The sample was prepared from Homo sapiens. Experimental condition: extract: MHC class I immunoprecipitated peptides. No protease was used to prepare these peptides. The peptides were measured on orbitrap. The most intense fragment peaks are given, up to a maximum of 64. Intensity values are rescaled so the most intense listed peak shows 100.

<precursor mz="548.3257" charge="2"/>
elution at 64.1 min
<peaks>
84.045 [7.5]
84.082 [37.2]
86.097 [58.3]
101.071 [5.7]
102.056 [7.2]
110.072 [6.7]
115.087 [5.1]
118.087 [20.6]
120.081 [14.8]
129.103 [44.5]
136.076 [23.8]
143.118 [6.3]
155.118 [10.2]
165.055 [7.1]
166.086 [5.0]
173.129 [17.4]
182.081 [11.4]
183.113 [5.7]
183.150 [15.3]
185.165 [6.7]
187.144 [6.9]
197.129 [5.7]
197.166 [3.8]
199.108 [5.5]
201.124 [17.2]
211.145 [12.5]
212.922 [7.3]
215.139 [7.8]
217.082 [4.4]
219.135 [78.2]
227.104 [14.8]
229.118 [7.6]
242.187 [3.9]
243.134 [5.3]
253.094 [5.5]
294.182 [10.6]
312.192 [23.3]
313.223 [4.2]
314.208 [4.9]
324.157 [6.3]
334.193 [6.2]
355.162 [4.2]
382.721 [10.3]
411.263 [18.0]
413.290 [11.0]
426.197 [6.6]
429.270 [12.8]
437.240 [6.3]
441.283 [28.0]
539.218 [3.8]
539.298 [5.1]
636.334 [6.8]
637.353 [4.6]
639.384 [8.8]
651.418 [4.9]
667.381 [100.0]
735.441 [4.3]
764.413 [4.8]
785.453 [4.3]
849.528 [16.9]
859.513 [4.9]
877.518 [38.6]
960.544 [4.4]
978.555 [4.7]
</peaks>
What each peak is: 118.087 y1 +V, 219.135 y2 +T, 429.270 y4 +PL, 242.187 b2 +KI, 313.223 b3 +A, 441.283 b5 +GA, 667.381 b7 +PE, 334.193 b7 2+, 382.721 b8 2+ +P, 877.518 b9 +L, 978.555 b10 +T, 201.124 y2-H2O, 314.208 y3-H2O, 411.263 y4-H2O, 637.353 y6-H2O, 859.513 b9-H2O, 960.544 b10-H2O, 413.290 a5, 639.384 a7, 183.150 internal PL-CO, 187.144 internal LT-CO, 197.129 internal LT-H2O, 199.108 internal PE-CO, 211.145 internal PL, 215.139 internal LT, 227.104 internal PE, 294.182 internal PLT-H2O, 312.192 internal PLT, 324.157 internal PEP, 355.162 internal GAPE, 437.240 internal PEPL, 84.045 imm(E-H2O), 84.082 imm(K-NH3), 86.097 imm(L/I), 102.056 imm(E)
Candidates: {"KIAGAPEPLTV": 0.99}
Precursor error: +3.0 ppm | Backbone bonds with an ion: 7 of 10 | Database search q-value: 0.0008 | Organism: Homo sapiens